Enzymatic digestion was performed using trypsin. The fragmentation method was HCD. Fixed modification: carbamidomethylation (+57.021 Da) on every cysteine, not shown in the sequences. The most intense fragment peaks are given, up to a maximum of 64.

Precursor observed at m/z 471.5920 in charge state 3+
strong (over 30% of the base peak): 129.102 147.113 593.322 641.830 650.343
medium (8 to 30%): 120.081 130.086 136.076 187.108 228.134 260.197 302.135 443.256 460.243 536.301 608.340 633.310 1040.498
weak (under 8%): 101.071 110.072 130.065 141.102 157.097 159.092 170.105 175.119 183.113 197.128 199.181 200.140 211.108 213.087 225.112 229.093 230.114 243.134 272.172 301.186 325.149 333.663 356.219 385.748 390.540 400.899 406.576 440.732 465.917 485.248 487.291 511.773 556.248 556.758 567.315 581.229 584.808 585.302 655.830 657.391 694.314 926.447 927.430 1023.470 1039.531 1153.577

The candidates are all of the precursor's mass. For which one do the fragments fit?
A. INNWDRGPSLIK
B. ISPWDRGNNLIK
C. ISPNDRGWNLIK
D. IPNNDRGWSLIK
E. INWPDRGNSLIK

A: INNWDRGPSLIK.

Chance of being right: 99%
Marked peaks:
- 147.113: y1
- 260.197: y2
- 385.748: y7(2+)
- 443.256: y8(2+)
- 536.301: y9(2+)
- 593.322: y10(2+)
- 650.343: y11(2+)
- 228.134: b2
- 1040.498: b9
- 1153.577: b10
- 129.102: y1-18
- 130.086: y1-17
- 584.808: y10-17(2+)
- 641.830: y11-17(2+)
- 211.108: b2-17
- 325.149: b3-17
- 1023.470: b9-17
- 200.140: a2
- 465.917: parent-17(3+)
- 229.093: int NN
- 159.092: immonium W